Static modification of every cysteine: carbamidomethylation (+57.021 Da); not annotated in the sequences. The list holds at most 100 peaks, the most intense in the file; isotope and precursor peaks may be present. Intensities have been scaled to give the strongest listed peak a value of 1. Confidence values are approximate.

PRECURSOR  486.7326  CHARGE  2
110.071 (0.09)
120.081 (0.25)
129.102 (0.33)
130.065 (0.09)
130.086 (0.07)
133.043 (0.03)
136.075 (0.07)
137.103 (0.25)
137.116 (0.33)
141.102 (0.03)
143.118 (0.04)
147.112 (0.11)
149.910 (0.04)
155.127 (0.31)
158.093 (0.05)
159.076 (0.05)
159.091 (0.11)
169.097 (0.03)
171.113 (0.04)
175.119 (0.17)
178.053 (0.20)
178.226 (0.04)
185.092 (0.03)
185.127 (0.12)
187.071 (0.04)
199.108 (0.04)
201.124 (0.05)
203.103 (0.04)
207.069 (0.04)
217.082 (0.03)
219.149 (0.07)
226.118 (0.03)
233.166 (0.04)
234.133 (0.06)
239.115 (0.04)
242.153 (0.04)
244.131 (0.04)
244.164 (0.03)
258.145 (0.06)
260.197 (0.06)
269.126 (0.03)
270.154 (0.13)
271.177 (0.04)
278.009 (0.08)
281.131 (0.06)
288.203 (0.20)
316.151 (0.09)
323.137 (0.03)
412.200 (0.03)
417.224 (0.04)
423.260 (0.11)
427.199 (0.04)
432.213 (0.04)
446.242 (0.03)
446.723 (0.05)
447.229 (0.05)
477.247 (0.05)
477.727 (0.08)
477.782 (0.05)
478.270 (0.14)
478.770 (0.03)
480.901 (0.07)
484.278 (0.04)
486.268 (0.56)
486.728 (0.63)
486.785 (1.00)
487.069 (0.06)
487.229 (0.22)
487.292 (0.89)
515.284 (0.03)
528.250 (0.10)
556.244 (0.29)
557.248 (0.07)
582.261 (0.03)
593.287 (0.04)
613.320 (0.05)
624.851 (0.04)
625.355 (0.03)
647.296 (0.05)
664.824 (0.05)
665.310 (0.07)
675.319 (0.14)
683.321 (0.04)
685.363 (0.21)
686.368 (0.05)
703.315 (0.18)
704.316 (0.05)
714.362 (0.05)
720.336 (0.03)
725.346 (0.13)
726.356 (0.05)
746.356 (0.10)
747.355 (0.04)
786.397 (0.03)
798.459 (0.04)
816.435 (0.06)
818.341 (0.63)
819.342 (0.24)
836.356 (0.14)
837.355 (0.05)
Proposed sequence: MR[Label:13C(6)15N(4)]EEFDK[Label:13C(6)15N(2)]
Est. probability: 99%
Not ruled out: nothing close
Modified residues: a heavy SILAC label on R2 and a heavy SILAC label on K7
Formula: C28[13C]12H63N5[15N]6O14S
Precursor error: +0.5 ppm
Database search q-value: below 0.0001
Identified fragments: immonium F = 120.08 | y1-H2O = 137.12 | y1 = 155.13 | y2 = 270.15 | b2-NH3 = 281.13 | y6-H2O++ = 412.20 | y3 = 417.22 | b3 = 427.20 | parent-H2O++ = 477.73 | y4-H2O = 528.25 | b4 = 556.24 | b4 M+1 = 557.25 | y5 = 675.32 | b5 = 703.32 | b5 M+1 = 704.32 | b6 = 818.34 | b6 M+1 = 819.34

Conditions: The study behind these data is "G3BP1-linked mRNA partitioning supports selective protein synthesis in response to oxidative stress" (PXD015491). The sample was obtained from Homo sapiens. Digestion: trypsin. The instrument was Orbitrap Fusion Lumos, and the fragmentation method was HCD.